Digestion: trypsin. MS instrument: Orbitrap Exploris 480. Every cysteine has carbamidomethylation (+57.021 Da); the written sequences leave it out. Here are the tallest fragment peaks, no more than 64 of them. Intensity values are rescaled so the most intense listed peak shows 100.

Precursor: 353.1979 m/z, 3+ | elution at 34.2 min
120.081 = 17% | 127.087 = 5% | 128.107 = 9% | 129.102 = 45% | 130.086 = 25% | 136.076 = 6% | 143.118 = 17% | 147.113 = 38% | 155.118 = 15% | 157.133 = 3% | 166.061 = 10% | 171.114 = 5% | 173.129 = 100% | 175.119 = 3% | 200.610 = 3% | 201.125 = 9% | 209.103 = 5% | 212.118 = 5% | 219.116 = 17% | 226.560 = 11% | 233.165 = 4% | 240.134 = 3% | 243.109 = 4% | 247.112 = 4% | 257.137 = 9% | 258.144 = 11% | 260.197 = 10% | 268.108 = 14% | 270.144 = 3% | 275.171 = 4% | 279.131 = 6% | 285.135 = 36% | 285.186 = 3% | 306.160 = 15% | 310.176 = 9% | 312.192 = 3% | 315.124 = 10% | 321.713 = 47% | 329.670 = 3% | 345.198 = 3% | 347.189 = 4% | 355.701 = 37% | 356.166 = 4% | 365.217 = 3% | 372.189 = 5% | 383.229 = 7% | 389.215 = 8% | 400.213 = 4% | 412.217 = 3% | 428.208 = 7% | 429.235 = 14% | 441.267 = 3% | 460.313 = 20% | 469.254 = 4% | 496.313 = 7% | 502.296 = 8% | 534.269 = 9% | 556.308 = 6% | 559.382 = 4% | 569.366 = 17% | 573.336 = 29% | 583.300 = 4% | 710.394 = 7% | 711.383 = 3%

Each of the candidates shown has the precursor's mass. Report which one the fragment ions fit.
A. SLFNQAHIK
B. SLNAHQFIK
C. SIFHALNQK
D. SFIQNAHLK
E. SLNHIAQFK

C fits best.

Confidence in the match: 99%
Fragment matches:
173.129,a2+
129.102,y1-H2O+
147.113,y1+
355.701,y6++
285.135,int. FH
573.336,y5+
130.086,y1-NH3+
120.081,immonium F
429.235,y7++
258.144,y2-NH3+
201.125,b2+
502.296,y4+
389.215,y3+
710.394,y6+
556.308,y5-NH3+
209.103,int. HA
372.189,y3-NH3+
469.254,int. IFHA
275.171,y2+
243.109,int. NQ